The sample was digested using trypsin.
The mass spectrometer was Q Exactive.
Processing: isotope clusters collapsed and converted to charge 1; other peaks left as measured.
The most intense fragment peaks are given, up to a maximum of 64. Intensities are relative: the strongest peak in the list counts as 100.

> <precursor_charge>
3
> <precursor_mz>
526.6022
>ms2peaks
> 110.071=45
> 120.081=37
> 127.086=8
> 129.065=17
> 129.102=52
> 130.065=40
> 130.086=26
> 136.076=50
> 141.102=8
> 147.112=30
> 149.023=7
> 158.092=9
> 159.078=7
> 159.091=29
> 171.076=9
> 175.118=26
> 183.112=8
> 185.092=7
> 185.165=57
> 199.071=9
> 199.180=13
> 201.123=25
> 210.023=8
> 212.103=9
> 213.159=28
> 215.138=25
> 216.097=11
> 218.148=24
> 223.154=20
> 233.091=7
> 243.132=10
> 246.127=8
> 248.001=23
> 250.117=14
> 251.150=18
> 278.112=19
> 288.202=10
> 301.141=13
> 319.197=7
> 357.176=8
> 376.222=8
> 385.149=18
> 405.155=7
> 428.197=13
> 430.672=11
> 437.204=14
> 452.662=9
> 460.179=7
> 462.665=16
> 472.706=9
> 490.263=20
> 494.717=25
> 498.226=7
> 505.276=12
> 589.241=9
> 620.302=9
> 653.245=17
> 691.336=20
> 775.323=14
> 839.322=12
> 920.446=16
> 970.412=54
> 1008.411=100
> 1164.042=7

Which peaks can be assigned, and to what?
147.112,y(1) +K
218.148,y(2) +A
319.197,y(3) +T
505.276,y(4) +W
620.302,y(5) +D
691.336,y(6) +A
920.446,y(8) +TQ
213.159,b(2) +VI
376.222,b(3) +Y
490.263,b(4) +N
129.102,y(1)-H2O
130.086,y(1)-NH3
201.123,y(2)-NH3
185.165,a(2)
136.076,imm(Y)
159.091,imm(W)

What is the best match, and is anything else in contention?
#1 VIYNPATQADWTAK, very high